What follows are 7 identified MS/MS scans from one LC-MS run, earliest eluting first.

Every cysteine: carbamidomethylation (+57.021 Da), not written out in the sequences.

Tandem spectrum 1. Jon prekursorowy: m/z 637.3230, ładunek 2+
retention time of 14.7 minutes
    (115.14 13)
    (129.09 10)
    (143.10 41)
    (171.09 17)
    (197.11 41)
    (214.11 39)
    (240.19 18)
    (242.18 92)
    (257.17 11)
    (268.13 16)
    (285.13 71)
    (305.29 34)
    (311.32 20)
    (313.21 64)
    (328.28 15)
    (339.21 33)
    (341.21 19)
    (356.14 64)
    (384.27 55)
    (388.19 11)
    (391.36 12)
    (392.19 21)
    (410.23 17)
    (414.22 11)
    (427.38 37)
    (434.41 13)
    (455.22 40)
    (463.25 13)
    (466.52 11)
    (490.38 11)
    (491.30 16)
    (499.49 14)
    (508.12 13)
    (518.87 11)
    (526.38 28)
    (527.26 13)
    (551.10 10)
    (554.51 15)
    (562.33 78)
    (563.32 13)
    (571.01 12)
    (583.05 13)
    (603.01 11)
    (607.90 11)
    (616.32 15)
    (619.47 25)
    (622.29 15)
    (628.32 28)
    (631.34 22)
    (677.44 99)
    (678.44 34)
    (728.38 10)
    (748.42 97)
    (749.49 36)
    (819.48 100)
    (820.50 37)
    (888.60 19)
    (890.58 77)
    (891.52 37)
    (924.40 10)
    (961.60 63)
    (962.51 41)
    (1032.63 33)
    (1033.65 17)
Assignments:
305.29 y(3)
434.41 y(4)
562.33 y(6)
677.44 y(7)
339.21 y(7)(2+)
748.42 y(8)
819.48 y(9)
410.23 y(9)(2+)
890.58 y(10)
961.60 y(11)
1032.63 y(12)
143.10 b(2)
242.18 b(3)
313.21 b(4)
384.27 b(5)
455.22 b(6)
526.38 b(7)
129.09 y(1)-H2O
115.14 a(2)
214.11 a(3)
427.38 a(6)
628.32 precursor-H2O(2+)
527.26 b(7) 13C
563.32 y(6) 13C
678.44 y(7) 13C
749.49 y(8) 13C
820.50 y(9) 13C
891.52 y(10) 13C
962.51 y(11) 13C
1033.65 y(12) 13C
Peptide call: AAVAAAAAN(deam)GAETGK
Estimated confidence: strong, 95%
Molecular formula: C52H88N16O21
Cleavages seen: 10 of 14
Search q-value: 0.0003
Species: Toxoplasma gondii

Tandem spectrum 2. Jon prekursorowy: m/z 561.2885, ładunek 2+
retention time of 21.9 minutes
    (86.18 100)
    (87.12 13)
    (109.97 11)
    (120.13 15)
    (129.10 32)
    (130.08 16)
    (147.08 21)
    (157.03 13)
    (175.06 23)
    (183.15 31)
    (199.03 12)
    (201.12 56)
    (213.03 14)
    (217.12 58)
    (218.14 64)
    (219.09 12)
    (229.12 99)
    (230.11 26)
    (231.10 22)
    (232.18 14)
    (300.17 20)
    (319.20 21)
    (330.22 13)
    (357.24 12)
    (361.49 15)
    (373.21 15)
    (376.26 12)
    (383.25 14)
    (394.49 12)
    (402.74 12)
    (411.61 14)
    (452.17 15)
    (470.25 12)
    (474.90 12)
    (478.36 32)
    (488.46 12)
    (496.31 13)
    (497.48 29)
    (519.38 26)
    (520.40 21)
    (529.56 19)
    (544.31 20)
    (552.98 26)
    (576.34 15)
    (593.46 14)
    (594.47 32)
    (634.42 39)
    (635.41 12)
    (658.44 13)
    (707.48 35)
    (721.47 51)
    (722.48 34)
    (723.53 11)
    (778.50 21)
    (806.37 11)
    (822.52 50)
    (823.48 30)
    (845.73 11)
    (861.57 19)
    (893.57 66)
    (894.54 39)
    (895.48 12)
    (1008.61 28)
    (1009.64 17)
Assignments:
147.08 y(1)
218.14 y(2)
319.20 y(3)
519.38 y(5)
634.42 y(6)
721.47 y(7)
361.49 y(7)(2+)
822.52 y(8)
893.57 y(9)
1008.61 y(10)
229.12 b(2)
300.17 b(3)
488.46 b(5)
129.10 y(1)-H2O
383.25 b(4)-H2O
470.25 b(5)-H2O
201.12 a(2)
373.21 a(4)
635.41 y(6) 13C
823.48 y(8) 13C
894.54 y(9) 13C
1009.64 y(10) 13C
Peptide call: LDATSN(deam)SITAK
Estimated confidence: strong, 95%
Molecular formula: C46H80N12O20
Cleavages seen: 9 of 10
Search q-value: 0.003
Species: Toxoplasma gondii

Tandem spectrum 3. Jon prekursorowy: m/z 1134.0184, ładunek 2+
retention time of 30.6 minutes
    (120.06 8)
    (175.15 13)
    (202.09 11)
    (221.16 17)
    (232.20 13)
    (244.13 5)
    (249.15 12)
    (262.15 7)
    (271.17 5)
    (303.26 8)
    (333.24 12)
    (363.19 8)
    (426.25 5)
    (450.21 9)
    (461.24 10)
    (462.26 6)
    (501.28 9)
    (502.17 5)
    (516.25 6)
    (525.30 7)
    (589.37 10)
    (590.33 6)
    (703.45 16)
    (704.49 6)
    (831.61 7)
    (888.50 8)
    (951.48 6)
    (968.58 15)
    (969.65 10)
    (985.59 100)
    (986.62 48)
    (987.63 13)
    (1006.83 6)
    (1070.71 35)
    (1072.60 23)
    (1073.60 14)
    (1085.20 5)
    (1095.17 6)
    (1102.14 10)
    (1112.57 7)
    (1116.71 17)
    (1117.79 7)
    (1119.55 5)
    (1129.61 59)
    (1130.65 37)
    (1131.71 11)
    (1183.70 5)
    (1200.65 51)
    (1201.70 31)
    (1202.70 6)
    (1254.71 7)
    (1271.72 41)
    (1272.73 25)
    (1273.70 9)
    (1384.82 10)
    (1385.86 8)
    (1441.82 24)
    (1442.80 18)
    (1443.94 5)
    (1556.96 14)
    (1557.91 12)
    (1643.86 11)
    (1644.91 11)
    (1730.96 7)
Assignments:
175.15 y(1)
232.20 y(2)
333.24 y(3)
461.24 y(4)
589.37 y(5)
703.45 y(6)
831.61 y(7)
888.50 y(8)
985.59 y(9)
1072.60 y(10)
1129.61 y(11)
1200.65 y(12)
1271.72 y(13)
1384.82 y(14)
1441.82 y(15)
1556.96 y(16)
1643.86 y(17)
1730.96 y(18)
249.15 b(2)
363.19 b(3)
450.21 b(4)
1112.57 y(11)-NH3
1183.70 y(12)-NH3
221.16 a(2)
968.58 y(9)-NH3 or a(10)
120.06 immonium F
704.49 y(6) 13C
986.62 y(9) 13C
1073.60 y(10) 13C
1130.65 y(11) 13C
1201.70 y(12) 13C
1272.73 y(13) 13C
1385.86 y(14) 13C
1442.80 y(15) 13C
1557.91 y(16) 13C
1644.91 y(17) 13C
Peptide call: TFNSSSSN(deam)GLAAGSPGQNQQTGR
Estimated confidence: strong, 90%
Molecular formula: C90H143N31O38
Cleavages seen: 21 of 22
Species: Toxoplasma gondii

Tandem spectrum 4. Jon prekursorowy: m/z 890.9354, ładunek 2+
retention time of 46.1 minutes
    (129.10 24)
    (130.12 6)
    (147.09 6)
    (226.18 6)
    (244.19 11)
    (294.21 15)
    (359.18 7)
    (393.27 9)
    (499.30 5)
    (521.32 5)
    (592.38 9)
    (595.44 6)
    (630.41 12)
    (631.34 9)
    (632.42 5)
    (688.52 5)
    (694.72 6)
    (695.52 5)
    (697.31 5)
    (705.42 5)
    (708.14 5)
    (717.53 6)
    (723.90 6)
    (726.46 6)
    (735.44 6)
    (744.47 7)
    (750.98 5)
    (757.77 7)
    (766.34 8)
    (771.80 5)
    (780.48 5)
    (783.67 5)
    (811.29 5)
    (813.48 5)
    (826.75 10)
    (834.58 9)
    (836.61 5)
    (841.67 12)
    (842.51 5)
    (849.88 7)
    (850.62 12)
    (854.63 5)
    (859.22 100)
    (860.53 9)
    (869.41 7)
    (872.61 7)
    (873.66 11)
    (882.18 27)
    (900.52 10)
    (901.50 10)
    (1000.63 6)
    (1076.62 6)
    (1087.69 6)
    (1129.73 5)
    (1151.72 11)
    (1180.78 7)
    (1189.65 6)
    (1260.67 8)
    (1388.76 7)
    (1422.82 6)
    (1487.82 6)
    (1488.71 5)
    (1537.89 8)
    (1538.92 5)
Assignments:
147.09 y(1)
294.21 y(2)
393.27 y(3)
521.32 y(4)
592.38 y(5)
705.42 y(6)
834.58 y(7)
1151.72 y(10)
1422.82 y(13)
1537.89 y(14)
244.19 b(2)
359.18 b(3)
630.41 b(6)
717.53 b(7)
1076.62 b(10)
1189.65 b(11)
1260.67 b(12)
1388.76 b(13)
1487.82 b(14)
744.47 b(14)(2+)
129.10 y(1)-H2O
688.52 y(6)-NH3
226.18 b(2)-H2O
499.30 b(5)-H2O
882.18 precursor-H2O(2+)
1488.71 b(14) 13C
1538.92 y(14) 13C
Peptide call: KN(deam)DGTISTEELAQVM(ox)K
Estimated confidence: very strong, 98%
Molecular formula: C73H125N19O30S
Cleavages seen: 11 of 15
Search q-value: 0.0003
Species: Toxoplasma gondii

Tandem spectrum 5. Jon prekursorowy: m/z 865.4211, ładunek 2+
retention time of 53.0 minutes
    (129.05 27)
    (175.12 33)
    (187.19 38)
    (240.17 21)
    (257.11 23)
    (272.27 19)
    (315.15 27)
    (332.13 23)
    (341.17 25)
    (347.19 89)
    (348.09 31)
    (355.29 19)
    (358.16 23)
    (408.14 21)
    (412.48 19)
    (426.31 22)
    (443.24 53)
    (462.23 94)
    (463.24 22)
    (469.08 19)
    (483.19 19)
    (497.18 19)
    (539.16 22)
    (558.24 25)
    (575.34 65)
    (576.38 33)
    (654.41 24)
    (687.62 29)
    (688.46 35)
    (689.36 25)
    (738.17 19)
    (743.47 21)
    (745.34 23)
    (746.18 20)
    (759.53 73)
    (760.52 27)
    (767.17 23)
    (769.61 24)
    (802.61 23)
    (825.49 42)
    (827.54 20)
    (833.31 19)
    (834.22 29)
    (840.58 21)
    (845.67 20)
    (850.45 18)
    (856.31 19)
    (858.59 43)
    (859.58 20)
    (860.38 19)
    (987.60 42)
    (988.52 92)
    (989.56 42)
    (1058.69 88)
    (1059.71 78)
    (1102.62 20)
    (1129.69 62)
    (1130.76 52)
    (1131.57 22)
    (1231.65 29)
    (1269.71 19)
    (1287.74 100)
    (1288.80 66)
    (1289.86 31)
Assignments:
175.12 y(1)
347.19 y(3)
462.23 y(4)
575.34 y(5)
688.46 y(6)
759.53 y(7)
858.59 y(8)
987.60 y(9)
1058.69 y(10)
1129.69 y(11)
1287.74 y(13)
187.19 b(2)
315.15 b(3)
443.24 b(4)
743.47 b(8)
272.27 y(2)-H2O
840.58 y(8)-H2O
1269.71 y(13)-H2O
426.31 b(4)-NH3
483.19 b(5)-NH3
654.41 b(7)-H2O
856.31 precursor-H2O(2+)
463.24 y(4) 13C
576.38 y(5) 13C
760.52 y(7) 13C
859.58 y(8) 13C
1130.76 y(11) 13C
1288.80 y(13) 13C
Peptide call: ADQQGTAAEVAILN(deam)GDR
Estimated confidence: strong, 95%
Molecular formula: C70H116N22O29
Cleavages seen: 13 of 16
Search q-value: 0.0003
Species: Toxoplasma gondii

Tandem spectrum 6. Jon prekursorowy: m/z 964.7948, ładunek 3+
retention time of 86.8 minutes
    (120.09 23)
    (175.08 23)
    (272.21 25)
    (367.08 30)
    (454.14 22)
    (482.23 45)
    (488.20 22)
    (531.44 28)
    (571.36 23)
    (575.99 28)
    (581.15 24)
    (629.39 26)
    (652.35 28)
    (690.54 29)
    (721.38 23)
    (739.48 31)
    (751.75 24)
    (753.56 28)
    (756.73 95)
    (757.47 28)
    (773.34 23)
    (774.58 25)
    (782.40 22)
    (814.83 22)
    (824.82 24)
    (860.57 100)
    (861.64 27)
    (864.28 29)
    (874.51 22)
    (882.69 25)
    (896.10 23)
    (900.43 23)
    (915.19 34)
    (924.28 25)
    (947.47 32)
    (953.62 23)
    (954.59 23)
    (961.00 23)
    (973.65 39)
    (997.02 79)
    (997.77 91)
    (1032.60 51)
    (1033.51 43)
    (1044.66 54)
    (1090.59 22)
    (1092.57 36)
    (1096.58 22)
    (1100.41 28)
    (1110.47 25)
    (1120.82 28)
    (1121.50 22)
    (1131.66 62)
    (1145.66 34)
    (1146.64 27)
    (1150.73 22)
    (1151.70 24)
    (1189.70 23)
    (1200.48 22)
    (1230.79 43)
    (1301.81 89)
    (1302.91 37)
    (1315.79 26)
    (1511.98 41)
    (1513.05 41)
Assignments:
860.57 y(8)
1032.60 y(10)
1145.66 y(11)
1301.81 y(13)
1511.98 y(15)
756.73 y(15)(2+)
997.02 y(20)(2+)
1120.82 y(22)(2+)
652.35 b(6)
824.82 b(16)(2+)
488.20 b(5)-NH3
721.38 b(7)-H2O
739.48 b(14)(2+) or b(7)
120.09 immonium F
861.64 y(8) 13C
1146.64 y(11) 13C
1302.91 y(13) 13C
1513.05 y(15) 13C
Peptide call: M(ox)DAGNFSCPGIVDPLGVLGDSAGDNIRK selected as M+1
Estimated confidence: strong, 85%
Molecular formula: C121H195N35O43S2
Cleavages seen: 8 of 27
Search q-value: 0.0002
Species: Toxoplasma gondii

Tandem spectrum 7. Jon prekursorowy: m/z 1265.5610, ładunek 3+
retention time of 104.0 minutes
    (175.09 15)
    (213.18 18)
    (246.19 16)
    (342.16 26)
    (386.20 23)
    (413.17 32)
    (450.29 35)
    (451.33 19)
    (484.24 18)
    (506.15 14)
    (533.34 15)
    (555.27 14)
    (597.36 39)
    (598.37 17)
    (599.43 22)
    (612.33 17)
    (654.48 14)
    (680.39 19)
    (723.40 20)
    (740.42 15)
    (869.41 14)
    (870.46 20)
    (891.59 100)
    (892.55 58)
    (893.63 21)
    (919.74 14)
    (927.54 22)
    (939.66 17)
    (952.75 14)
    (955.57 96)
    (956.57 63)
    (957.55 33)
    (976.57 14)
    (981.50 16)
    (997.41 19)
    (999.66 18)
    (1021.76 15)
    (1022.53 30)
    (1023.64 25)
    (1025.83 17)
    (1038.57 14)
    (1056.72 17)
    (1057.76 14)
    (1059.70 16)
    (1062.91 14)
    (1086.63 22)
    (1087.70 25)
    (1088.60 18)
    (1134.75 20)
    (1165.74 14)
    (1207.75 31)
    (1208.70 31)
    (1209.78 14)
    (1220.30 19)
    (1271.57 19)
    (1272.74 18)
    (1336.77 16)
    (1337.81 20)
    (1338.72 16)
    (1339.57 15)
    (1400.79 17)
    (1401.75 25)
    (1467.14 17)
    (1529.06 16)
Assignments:
175.09 y(1)
246.19 y(2)
450.29 y(4)
597.36 y(5)
955.57 y(8)
1086.63 y(9)
1271.57 y(11)
1400.79 y(12)
1220.30 y(22)(2+)
654.48 b(6)
386.20 b(4)-H2O
723.40 b(7)-H2O
870.46 b(8)-H2O
598.37 y(5) 13C
956.57 y(8) 13C
1272.74 y(11) 13C
Peptide call: EGGCSYSFGPTLVIGEPDEAAQQEGQMPNFFGM(ox)AR selected as M+1
Estimated confidence: strong, 90%
Molecular formula: C163H241N43O56S3
Cleavages seen: 10 of 34
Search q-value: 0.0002
Species: Toxoplasma gondii

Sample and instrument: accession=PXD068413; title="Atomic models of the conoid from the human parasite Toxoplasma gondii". Sample origin: Toxoplasma gondii. Enzymatic digestion was performed using trypsin. The instrument in this experiment was Orbitrap Eclipse. Fragment masses are of low resolution, good to about 0.5 m/z.